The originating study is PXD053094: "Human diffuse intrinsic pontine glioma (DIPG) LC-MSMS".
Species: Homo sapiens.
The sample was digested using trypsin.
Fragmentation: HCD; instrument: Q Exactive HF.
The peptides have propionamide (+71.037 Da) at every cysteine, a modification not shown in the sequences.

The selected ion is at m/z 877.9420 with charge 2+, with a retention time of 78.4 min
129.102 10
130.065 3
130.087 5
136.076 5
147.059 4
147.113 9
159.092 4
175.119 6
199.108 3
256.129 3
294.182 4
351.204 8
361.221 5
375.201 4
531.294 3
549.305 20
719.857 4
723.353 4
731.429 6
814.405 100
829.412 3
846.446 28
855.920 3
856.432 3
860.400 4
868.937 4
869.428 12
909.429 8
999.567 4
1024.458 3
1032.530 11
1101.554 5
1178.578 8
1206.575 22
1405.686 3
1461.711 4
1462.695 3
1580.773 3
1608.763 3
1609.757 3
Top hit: RSIQFVDWCPTGFK, near certain, 99%
Formula: C81H119N21O21S; Explained intensity: 54%; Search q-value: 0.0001; Precursor neutral mass: 1753.869 Da
Assigned peaks:
  147.113 y1
  294.182 y2
  351.204 y3
  549.305 y5
  723.353 y6
  909.429 y7
  1024.458 y8
  846.446 b7
  1032.530 b8
  1206.575 b9
  1461.711 b12
  1608.763 b13
  129.102 y1-18
  130.087 y1-17
  531.294 y5-18
  1580.773 y13-18
  1178.578 a9
  868.937 prec-18^2
  869.428 prec-17^2
  199.108 internal-PT
  256.129 internal-PTG
  375.201 internal-QFV
  159.092 immonium W
  1609.757 b13 13C